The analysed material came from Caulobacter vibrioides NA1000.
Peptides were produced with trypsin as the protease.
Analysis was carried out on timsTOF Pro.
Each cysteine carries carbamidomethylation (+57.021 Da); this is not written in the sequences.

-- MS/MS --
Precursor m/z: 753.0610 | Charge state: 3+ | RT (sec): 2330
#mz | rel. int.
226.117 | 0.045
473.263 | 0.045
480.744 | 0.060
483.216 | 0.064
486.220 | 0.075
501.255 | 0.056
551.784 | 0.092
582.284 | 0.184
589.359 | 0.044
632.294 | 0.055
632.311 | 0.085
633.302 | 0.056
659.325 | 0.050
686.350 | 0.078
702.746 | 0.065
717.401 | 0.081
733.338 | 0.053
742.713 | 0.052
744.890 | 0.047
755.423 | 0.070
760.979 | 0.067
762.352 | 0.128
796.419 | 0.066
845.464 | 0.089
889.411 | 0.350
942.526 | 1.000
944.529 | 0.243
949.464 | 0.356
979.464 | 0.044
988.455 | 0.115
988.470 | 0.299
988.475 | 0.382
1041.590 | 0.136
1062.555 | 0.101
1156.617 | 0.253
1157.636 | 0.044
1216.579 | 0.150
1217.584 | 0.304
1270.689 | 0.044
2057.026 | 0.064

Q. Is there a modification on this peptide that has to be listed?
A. No, there is none to report.

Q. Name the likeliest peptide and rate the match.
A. {"RVNMMEQVLDVPQQEVITK": "high"}

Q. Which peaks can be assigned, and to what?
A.
m/z 942.526: y8
m/z 889.411: b7
m/z 988.470: b8
m/z 1156.617: y10
m/z 582.284: internal PQQEV
m/z 1216.579: b10
m/z 1041.590: y9
m/z 845.464: y7
m/z 717.401: y6
m/z 486.220: b8-NH3^2+
m/z 483.216: internal PQQE
m/z 501.255: b4
m/z 632.294: b5
m/z 226.117: internal PQ
m/z 473.263: a4
m/z 589.359: y5

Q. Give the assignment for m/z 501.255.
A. You are looking at b4 at m/z 501.255, which corresponds to the first 4 residues (RVNM), charge 1+.

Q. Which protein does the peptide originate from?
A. Protein QmcA (CCNA_03485, A0A0H3CDE5), residues 59 to 77.

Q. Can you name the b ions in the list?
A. b4, b5, b7, b8 and b10.